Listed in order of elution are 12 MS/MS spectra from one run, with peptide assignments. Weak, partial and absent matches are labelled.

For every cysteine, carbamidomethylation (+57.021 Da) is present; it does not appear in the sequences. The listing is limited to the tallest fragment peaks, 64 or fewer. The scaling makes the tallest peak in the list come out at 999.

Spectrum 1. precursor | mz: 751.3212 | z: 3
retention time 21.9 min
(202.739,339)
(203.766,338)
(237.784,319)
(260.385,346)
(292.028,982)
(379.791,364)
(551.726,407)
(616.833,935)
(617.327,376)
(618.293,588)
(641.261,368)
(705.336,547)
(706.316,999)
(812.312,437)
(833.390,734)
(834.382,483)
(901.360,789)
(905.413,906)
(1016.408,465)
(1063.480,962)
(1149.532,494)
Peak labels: 706.316 = y6, 834.382 = y7, 905.413 = y8, 1063.480 = y10, 901.360 = b10, 551.726 = b12^2
Possible identities:
1) STHGGSDTSANSSGTAQSNN[Deamidated]NTR - 0.35
2) STHGGSDTSANSSGTAQSN[Deamidated]NNTR - 0.25
3) STHGGSDTSANSSGTAQSNNN[Deamidated]TR - 0.20
4) STHGGSDTSANSSGTAQ[Deamidated]SNNNTR - 0.05
The peaks do not settle the modification site.

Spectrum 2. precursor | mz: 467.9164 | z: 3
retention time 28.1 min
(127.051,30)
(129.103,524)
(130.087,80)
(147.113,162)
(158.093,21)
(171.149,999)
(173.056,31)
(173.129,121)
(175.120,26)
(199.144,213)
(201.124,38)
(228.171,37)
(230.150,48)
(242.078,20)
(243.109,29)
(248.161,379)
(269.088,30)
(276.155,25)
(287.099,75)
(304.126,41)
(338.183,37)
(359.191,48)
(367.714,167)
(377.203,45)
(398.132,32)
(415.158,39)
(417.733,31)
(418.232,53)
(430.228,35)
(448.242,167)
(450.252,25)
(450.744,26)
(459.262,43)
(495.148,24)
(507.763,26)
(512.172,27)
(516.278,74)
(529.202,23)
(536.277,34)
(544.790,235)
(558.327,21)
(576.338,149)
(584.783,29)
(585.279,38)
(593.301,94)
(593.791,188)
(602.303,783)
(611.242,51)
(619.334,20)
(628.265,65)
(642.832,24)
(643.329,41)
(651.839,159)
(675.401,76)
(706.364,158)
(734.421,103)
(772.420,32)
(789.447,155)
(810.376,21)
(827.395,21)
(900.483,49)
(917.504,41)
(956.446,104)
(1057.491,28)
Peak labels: 147.113 = y1, 248.161 = y2, 377.203 = y3, 448.242 = y4, 576.338 = y5, 675.401 = y6, 789.447 = y7, 917.504 = y8, 459.262 = y8^2, 516.278 = y9^2, 544.790 = y10^2, 602.303 = y11^2, 651.839 = y12^2, 199.144 = b2, 129.103 = y1-18, 130.087 = y1-17, 230.150 = y2-18, 359.191 = y3-18, 430.228 = y4-18, 558.327 = y5-18, 772.420 = y7-17, 900.483 = y8-17, 450.252 = y8-18^2, 450.744 = y8-17^2, 507.763 = y9-17^2, 536.277 = y10-17^2, 593.301 = y11-18^2, 593.791 = y11-17^2, 642.832 = y12-18^2, 643.329 = y12-17^2, 171.149 = a2, 173.056 = int(N[Deamidated]G), 228.171 = int(VK), 243.109 = int(NQ), 287.099 = int(N[Deamidated]GN), 415.158 = int(N[Deamidated]GNQ)
Possible identities:
1) VVN[Deamidated]GNQNVKAETK - 0.99
Molecular formula: C58H100N18O22 | Error: +1.0 ppm | Bond coverage: 12 of 12 | Order taken from the database: none

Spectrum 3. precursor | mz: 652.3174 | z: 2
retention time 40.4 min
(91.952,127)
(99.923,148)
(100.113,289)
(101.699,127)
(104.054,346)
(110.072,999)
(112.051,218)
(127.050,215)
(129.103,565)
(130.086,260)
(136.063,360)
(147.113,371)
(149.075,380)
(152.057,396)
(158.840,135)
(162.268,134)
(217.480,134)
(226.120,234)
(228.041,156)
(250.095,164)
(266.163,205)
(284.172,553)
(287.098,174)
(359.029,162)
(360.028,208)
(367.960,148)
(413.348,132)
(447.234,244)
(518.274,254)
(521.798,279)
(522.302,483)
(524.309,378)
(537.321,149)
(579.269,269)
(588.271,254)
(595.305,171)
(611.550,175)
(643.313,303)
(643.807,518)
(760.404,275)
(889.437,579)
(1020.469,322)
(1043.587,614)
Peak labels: 147.113 = y1, 284.172 = y2, 447.234 = y3, 518.274 = y4, 760.404 = y6, 889.437 = y7, 287.098 = b3, 1020.469 = b9, 579.269 = b10^2, 129.103 = y1-18, 130.086 = y1-17, 266.163 = y2-18, 643.313 = p-18^2, 643.807 = p-17^2, 110.072 = immonium H
Possible identities:
1) N[Deamidated]GNKEEIAYHK - 0.50
2) NGN[Deamidated]KEEIAYHK - 0.45
The peaks do not settle the modification site.

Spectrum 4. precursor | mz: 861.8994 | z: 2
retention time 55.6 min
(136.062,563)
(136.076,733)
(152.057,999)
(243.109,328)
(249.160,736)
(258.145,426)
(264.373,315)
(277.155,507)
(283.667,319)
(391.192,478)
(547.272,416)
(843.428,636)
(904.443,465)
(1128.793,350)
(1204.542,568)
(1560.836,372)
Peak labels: 547.272 = y5, 904.443 = y8, 1204.542 = y11, 277.155 = b2, 258.145 = y2-18, 249.160 = a2, 243.109 = int(NQ), 136.076 = immonium Y
Possible identities:
1) YLNQNDATQQGVN[Deamidated]EK - 0.85
Molecular formula: C71H111N21O29 | Error: -0.8 ppm | Bond coverage: 4 of 14 | Order taken from the database: Y1-L2, N3-Q4, N5-A7, T8-Q10, G11-K15

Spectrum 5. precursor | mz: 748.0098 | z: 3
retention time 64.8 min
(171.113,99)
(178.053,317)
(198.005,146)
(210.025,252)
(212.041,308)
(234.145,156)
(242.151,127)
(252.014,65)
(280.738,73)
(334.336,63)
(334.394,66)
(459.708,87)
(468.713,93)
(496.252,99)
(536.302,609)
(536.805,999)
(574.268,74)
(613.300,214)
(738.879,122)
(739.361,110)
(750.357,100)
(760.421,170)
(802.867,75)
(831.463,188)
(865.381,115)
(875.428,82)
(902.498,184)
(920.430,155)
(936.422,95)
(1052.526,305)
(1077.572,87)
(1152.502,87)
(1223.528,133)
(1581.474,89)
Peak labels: 613.300 = y5, 750.357 = y6, 865.381 = y7, 936.422 = y8, 468.713 = y8^2, 1152.502 = y10, 1223.528 = y11, 875.428 = y16^2, 920.430 = b9, 459.708 = y8-18^2, 802.867 = y15-17^2
Possible identities:
1) GSANYKANNVATDAN[Deamidated]HSYTSR - 0.90
Molecular formula: C92H140N30O36 | Error: +1.3 ppm | Bond coverage: 8 of 20 | Order taken from the database: G1-Y5, K6-N9, T12-D13, S17-R21

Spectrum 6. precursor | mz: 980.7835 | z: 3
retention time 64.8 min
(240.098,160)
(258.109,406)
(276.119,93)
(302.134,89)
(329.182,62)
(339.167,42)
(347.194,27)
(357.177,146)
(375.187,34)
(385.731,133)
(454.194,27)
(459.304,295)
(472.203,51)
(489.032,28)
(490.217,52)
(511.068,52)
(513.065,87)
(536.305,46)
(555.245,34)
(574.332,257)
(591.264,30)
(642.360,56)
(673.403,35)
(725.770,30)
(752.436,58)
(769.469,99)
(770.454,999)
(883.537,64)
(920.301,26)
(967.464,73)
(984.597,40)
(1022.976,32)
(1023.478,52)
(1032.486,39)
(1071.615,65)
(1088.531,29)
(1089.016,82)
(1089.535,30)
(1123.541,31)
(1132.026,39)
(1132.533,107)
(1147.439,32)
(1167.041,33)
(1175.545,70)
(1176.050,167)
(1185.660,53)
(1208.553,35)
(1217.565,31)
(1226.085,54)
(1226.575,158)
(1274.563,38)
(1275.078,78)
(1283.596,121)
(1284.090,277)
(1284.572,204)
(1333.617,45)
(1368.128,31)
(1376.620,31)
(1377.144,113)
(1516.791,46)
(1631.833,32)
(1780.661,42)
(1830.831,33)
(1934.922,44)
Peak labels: 459.304 = y4, 574.332 = y5, 673.403 = y6, 770.454 = y7, 385.731 = y7^2, 883.537 = y8, 984.597 = y9, 1071.615 = y10, 536.305 = y10^2, 1185.660 = y11, 967.464 = y18^2, 1088.531 = y20^2, 1132.026 = y21^2, 1175.545 = y22^2, 1226.085 = y23^2, 1283.596 = y24^2, 1376.620 = y26^2, 276.119 = b3, 375.187 = b4, 490.217 = b5, 591.264 = b6, 1022.976 = y19-17^2, 1167.041 = y22-17^2, 1217.565 = y23-17^2, 1274.563 = y24-18^2, 1275.078 = y24-17^2, 1368.128 = y26-17^2, 258.109 = b3-18, 357.177 = b4-18, 472.203 = b5-18, 347.194 = a4, 302.134 = int(SVD), 1023.478 = y19-17^2 13C, 1176.050 = y22^2 13C, 1284.090 = y24^2 13C
Possible identities:
1) STSVDTSSNQSSEDNSENSTIPVN[Deamidated]GVRK - 0.99
Molecular formula: C115H190N36O54 | Error: +2.0 ppm | Bond coverage: 16 of 27 | Order taken from the database: S1-T2, N9-Q10, S11-E17, G25-K28

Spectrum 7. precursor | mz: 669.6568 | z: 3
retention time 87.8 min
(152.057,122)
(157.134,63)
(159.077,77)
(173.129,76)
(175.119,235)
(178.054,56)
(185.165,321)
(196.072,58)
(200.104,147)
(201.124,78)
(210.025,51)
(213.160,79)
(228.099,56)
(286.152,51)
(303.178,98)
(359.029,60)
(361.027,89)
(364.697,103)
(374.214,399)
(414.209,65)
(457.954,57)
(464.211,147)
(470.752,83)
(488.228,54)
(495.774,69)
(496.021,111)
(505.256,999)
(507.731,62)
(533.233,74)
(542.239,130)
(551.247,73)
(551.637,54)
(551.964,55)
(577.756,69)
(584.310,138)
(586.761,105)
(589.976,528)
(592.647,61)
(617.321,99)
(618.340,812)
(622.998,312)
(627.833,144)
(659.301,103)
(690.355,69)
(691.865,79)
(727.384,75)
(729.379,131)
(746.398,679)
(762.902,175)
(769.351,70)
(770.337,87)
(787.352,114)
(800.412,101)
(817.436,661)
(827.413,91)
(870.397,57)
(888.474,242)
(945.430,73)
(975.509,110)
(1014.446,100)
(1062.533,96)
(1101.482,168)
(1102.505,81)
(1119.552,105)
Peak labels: 175.119 = y1, 303.178 = y2, 374.214 = y3, 505.256 = y4, 618.340 = y5, 746.398 = y6, 817.436 = y7, 888.474 = y8, 975.509 = y9, 1062.533 = y10, 1119.552 = y11, 201.124 = b2, 659.301 = b7, 787.352 = b9, 945.430 = b11, 286.152 = y2-17, 488.228 = y4-17, 729.379 = y6-17, 800.412 = y7-17, 769.351 = b9-18, 770.337 = b9-17, 870.397 = b10-18, 1014.446 = b12-18, 1101.482 = b13-18, 173.129 = a2, 159.077 = int(TG), 200.104 = int(AQ)
Possible identities:
1) LSN[Deamidated]GNTAGATGSSAAQIMAQR - 0.75
2) LSNGN[Deamidated]TAGATGSSAAQIMAQR - 0.20
The peaks do not settle the modification site.

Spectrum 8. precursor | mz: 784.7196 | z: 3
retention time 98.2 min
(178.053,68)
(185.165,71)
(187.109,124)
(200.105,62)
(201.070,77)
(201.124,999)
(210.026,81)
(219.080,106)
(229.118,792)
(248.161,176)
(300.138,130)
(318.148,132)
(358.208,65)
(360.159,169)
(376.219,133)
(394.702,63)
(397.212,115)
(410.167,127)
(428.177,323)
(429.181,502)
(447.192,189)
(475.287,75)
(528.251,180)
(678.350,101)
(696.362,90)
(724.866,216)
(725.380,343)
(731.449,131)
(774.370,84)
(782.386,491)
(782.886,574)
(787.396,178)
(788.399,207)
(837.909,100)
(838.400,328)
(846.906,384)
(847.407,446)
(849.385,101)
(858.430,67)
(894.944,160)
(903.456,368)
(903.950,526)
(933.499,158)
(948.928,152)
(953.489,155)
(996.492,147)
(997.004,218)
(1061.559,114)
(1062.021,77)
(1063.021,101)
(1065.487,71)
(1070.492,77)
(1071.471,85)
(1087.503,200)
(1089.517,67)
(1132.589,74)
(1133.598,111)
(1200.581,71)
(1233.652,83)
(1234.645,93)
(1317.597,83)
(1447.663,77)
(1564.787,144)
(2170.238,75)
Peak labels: 248.161 = y2, 376.219 = y3, 475.287 = y4, 731.449 = y6, 933.499 = y8, 1061.559 = y9, 1132.589 = y10, 1233.652 = y11, 696.362 = y13^2, 724.866 = y14^2, 782.386 = y15^2, 846.906 = y16^2, 903.456 = y17^2, 996.492 = y19^2, 1062.021 = y20^2, 229.118 = b2, 360.159 = b3, 447.192 = b4, 358.208 = y3-18, 837.909 = y16-18^2, 838.400 = y16-17^2, 894.944 = y17-17^2, 429.181 = b4-18, 528.251 = b5-18, 201.124 = a2, 187.109 = int(SV), 200.105 = int(AQ), 201.070 = int(MS-18), 219.080 = int(MS), 300.138 = int(MSV-18), 318.148 = int(MSV), 782.886 = y15^2 13C, 847.407 = y16^2 13C, 903.950 = y17^2 13C, 1133.598 = y10 13C, 1234.645 = y11 13C
Possible identities:
1) DIMSVIEN[Deamidated]GGTTAQSDKQVQTK with an M+1 precursor - 0.90
Molecular formula: C96H163N27O39S | Bond coverage: 16 of 21 | Order taken from the database: D1-I2, G10-T11, S15-D16, K17-Q18, T21-K22

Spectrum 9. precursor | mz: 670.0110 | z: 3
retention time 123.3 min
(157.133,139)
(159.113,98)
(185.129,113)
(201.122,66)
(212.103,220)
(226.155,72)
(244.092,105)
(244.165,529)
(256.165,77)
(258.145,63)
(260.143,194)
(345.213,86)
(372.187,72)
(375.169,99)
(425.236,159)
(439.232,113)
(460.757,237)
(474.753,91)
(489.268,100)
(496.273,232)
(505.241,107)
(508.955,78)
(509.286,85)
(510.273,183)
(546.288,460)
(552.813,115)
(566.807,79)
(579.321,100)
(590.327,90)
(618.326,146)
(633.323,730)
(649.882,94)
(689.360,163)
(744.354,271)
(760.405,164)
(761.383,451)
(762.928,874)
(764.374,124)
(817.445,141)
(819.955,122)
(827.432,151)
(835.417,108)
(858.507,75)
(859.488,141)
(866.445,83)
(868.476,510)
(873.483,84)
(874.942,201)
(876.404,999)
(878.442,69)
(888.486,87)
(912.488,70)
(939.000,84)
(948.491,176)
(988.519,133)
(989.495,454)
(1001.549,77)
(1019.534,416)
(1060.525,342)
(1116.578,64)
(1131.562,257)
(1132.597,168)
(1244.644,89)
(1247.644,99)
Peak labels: 244.165 = y2, 345.213 = y3, 489.268 = y5, 546.288 = y6, 633.323 = y7, 761.383 = y8, 876.404 = y9, 989.495 = y10, 1060.525 = y11, 1131.562 = y12, 1244.644 = y13, 874.942 = y18^2, 939.000 = y19^2, 260.143 = b2, 375.169 = b3, 764.374 = b7, 439.232 = b8^2, 948.491 = b9, 474.753 = b9^2, 1019.534 = b10, 510.273 = b10^2, 566.807 = b11^2, 1247.644 = b12, 226.155 = y2-18, 744.354 = y8-17, 372.187 = y8-18^2, 157.133 = int(IA-28), 185.129 = int(IA), 244.092 = int(DQ), 256.165 = int(IAA)
Possible identities:
1) MKN[Deamidated]GKGFIAALDQSGGSTPK - 0.98
Molecular formula: C86H142N24O29S | Error: +0.8 ppm | Bond coverage: 14 of 19 | Order taken from the database: G4-F7, G16-S17, P19-K20

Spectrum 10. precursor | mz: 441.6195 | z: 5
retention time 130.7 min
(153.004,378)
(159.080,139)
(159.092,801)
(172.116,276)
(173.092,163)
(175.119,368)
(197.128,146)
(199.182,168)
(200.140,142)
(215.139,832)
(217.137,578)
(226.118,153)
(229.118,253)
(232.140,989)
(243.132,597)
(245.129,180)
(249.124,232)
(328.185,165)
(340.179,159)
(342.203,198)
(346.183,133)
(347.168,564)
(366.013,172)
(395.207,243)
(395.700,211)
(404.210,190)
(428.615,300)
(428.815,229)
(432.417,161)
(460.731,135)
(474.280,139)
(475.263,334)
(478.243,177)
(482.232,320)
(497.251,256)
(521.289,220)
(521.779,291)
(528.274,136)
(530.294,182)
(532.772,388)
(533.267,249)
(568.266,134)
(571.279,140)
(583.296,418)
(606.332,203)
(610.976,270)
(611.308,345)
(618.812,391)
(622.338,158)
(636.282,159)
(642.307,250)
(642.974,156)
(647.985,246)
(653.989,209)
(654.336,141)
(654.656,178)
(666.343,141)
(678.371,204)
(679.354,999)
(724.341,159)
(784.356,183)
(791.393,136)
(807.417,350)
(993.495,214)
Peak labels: 175.119 = y1, 232.140 = y2, 347.168 = y3, 475.263 = y4, 159.092 = y4^3, 622.338 = y5, 679.354 = y6, 340.179 = y6^2, 807.417 = y7, 404.210 = y7^2, 993.495 = y8, 497.251 = y8^2, 532.772 = y9^2, 583.296 = y10^2, 618.812 = y11^2, 610.976 = y16^3, 653.989 = y17^3, 245.129 = b2, 395.700 = y7-17^2, 217.137 = a2, 346.183 = a3, 173.092 = int(AT), 611.308 = y16^3 13C
Possible identities:
1) MLETNKNHATAWQGFKN[Deamidated]GR - 0.98
Molecular formula: C95H146N30O29S | Error: +0.8 ppm | Bond coverage: 13 of 18 | Order taken from the database: M1-L2, T4-H8

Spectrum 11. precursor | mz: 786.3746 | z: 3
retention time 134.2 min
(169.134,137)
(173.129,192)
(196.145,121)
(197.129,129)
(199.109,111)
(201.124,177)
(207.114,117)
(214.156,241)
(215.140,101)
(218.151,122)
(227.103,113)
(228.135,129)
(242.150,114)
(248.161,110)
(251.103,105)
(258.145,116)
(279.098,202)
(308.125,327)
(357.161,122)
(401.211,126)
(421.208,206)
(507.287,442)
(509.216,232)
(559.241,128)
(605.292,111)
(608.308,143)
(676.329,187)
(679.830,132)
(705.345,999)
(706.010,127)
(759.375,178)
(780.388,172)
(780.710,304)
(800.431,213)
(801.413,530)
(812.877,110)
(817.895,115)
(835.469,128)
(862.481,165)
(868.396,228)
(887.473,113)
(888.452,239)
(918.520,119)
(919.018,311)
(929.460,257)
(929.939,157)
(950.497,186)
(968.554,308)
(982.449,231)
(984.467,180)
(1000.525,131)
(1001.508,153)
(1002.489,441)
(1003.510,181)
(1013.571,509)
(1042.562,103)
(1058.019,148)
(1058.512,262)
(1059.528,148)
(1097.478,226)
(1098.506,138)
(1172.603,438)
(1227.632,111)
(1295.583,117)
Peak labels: 218.151 = y2, 509.216 = y4, 705.345 = y6, 868.396 = y7, 982.449 = y8, 1097.478 = y9, 242.150 = b2, 201.124 = y2-17, 1000.525 = b8-17, 679.830 = b11-17^2, 817.895 = b13-18^2, 214.156 = a2, 780.710 = p-17^3, 357.161 = int(PVC), 559.241 = int(PVCMA)
Possible identities:
1) QLKQFKEN[Deamidated]GWDNYPVCMAK - 0.80

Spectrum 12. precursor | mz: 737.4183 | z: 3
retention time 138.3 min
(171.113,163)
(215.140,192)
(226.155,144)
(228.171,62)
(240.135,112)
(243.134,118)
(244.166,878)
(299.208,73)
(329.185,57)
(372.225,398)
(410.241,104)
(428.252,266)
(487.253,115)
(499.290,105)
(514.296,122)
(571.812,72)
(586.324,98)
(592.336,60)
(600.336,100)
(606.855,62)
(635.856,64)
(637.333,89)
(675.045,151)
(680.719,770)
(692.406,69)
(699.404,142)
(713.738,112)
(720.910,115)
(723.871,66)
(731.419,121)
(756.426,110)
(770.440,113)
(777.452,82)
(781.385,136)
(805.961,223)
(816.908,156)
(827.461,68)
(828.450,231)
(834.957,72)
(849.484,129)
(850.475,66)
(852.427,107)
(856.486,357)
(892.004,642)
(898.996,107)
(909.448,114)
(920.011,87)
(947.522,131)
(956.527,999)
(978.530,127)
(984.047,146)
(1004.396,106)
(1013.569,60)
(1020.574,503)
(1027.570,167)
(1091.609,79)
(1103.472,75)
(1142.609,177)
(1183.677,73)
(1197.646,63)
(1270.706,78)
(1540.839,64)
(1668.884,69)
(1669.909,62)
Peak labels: no assignments
Possible identities: none found

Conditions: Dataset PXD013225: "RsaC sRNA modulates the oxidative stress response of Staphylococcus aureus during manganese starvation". The sample was sourced from Staphylococcus aureus. Cytoplasmic protein extracts from cells grown 6 h, trypsin digestion, label-free spectral count nanoLC-MS/MS (TripleTOF 5600 or Q Exactive), in triplicate. Recorded for this sample: material: cytoplasmic proteins; method: label-free nanoLC-MS/MS. Proteins were cut into peptides with trypsin.